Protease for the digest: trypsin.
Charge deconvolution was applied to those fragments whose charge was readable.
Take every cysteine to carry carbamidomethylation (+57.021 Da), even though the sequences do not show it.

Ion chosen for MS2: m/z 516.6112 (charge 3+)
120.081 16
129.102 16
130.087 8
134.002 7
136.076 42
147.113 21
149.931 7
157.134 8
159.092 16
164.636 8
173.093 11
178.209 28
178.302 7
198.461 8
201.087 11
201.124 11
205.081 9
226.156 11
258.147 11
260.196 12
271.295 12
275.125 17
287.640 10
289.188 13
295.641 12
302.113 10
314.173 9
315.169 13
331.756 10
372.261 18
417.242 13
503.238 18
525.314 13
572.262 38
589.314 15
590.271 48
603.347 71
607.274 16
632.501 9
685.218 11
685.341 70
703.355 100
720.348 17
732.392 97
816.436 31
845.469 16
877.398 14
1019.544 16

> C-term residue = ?
Lysine (K).

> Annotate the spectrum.
147.11 y1+ +K, 289.19 y3+ +AA, 417.24 y4+ +Q, 603.35 y6+ +SV, 732.39 y7+ +E, 845.47 y8+ +L, 275.13 b2+ +HH, 503.24 b4+ +ID, 590.27 b5+ +S, 295.64 b5++, 703.36 b6+ +L, 816.44 b7+ +L, 129.10 y1-H2O+, 130.09 y1-NH3+, 201.12 y2-NH3+, 572.26 b5-H2O+, 685.34 b6-H2O+, 315.17 internal-SVQ

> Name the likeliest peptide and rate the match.
HHIDSLLESVQAAK
Conf.: 99%

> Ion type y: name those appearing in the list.
y1, y3, y4, y6, y7 and y8.

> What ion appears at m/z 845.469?
m/z 845.469 = y8+; the last 8 residues (LESVQAAK), charge 1+.